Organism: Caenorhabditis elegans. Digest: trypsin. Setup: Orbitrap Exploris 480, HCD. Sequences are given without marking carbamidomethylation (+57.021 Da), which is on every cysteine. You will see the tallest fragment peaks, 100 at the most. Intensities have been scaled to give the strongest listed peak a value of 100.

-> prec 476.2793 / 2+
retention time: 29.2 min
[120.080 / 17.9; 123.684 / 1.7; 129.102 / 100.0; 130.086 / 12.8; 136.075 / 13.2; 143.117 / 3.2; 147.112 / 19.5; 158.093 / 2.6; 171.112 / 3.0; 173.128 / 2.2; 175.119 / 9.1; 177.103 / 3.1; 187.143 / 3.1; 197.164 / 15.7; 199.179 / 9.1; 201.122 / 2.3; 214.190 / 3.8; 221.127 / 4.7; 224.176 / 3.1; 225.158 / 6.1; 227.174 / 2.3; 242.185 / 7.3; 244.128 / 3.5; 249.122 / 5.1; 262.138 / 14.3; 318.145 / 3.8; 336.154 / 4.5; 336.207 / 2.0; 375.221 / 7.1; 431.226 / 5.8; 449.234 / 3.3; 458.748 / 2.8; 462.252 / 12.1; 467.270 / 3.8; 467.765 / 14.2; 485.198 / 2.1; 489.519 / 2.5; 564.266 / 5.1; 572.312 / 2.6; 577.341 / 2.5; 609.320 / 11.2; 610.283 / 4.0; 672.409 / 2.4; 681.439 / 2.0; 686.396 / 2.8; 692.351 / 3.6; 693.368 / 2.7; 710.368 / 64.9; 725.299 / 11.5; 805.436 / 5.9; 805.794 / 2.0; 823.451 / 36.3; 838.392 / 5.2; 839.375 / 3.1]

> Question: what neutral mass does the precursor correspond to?
Result 950.544 Da; calc: (m/z − 1.00728) × 2.

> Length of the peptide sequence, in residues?
8 residues in total.

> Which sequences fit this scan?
{"KITFSLDK": 0.99}

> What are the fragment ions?
129.102 → y1-H2O
710.368 → y6
823.451 → y7
147.112 → y1
120.080 → immonium F
262.138 → y2
467.765 → parent-NH3 2+
130.086 → y1-NH3
462.252 → y4
609.320 → y5
242.185 → b2
375.221 → y3
225.158 → b2-NH3
805.436 → b7
249.122 → TF internal
221.127 → TF-CO internal
336.154 → TFS internal
467.270 → parent-H2O 2+
318.145 → TFS-H2O internal
214.190 → a2
692.351 → y6-H2O
244.128 → y2-H2O
449.234 → ITFS internal
224.176 → b2-H2O
672.409 → b6-H2O
201.122 → SL internal
173.128 → SL-CO internal

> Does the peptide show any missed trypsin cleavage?
1 found, after K1.